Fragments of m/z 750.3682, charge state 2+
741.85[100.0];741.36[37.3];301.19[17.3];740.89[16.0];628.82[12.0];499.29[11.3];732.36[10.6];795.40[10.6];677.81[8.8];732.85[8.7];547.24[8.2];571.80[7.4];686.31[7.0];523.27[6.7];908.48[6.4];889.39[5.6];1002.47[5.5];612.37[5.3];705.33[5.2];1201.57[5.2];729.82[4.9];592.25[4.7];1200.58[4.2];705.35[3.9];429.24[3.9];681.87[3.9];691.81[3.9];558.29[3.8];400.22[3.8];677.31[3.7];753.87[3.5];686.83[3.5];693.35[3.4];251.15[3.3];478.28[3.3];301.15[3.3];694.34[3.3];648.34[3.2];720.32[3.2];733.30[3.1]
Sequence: QDNPHLTDRFEK
Conf.: very likely
Mods: none
Calculated mass: 1498.7165 Da
Cleavages seen: 7 of 11
Order not fixed by the main ion series: Q1-D2, D8-E11
Fragment ions: y8^2 = 523.27, y9^2 = 571.80, b5 = 592.25, y10^2 = 628.82, b11^2 = 677.31, y5 = 694.34, b6 = 705.33, precursor-H2O^2 = 741.36, precursor-NH3^2 = 741.85, y6 = 795.40, y7 = 908.48

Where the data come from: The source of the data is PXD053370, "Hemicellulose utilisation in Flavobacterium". This sample is of Flavobacterium sp. F52 origin. Recorded for this sample: strain: DSM2064 (UW101); material: whole cells; medium: minimal A medium with glucose. Proteolytic enzyme: trypsin. Data acquired on Orbitrap Fusion.